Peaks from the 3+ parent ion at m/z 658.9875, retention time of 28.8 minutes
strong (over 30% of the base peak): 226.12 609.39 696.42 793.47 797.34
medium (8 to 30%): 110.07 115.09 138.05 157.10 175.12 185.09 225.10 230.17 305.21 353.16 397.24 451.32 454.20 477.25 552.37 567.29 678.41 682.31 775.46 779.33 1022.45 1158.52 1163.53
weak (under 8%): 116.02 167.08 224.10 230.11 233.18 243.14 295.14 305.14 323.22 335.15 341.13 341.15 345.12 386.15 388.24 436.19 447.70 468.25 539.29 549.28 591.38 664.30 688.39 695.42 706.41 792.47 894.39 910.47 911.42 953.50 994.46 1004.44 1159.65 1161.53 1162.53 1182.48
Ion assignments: 451.32 (y_1); 552.37 (y_2); 609.39 (y_3); 696.42 (y_4); 793.47 (y_5); 397.24 (y_5^2); 953.50 (y_6); 477.25 (y_6^2); 225.10 (b_2); 353.16 (b_3); 454.20 (b_4); 567.29 (b_5); 682.31 (b_6); 797.34 (b_7); 894.39 (b_8); 447.70 (b_8^2); 1022.45 (b_9); 1182.48 (b_10); 591.38 (y_3-18); 678.41 (y_4-18); 775.46 (y_5-18); 388.24 (y_5-18^2); 468.25 (y_6-18^2); 335.15 (b_3-18); 436.19 (b_4-18); 549.28 (b_5-18); 664.30 (b_6-18); 779.33 (b_7-18); 1004.44 (b_9-18); 539.29 (a_5); 994.46 (a_9); 157.10 (int PS-28); 167.08 (int PS-18); 185.09 (int PS); 226.12 (int PQ); 230.11 (int QT); 341.15 (int DPQ); 345.12 (int C(+57.02)PS); 386.15 (int PQC(+57.02)); 110.07 (imm(H)); 305.21 (cleaved tag)
Peptide: HSQTIDDPQC(+57.02)PSGTK(+304.21)
Probability correct: 0.99
Calculated mass: 1973.9437 Da; Intensity explained: 80%; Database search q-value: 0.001; Protein match: Collagen alpha-1(IV) chain (COL4A1, P02462); Location: 1451-1465; Species: Homo sapiens; Precursor neutral mass: 1973.941 Da; Order not shown by the fragments: H1-S2

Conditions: Organism: Homo sapiens. Digestion was done with trypsin. The spectra come from Orbitrap Exploris 480, and fragmentation was by HCD.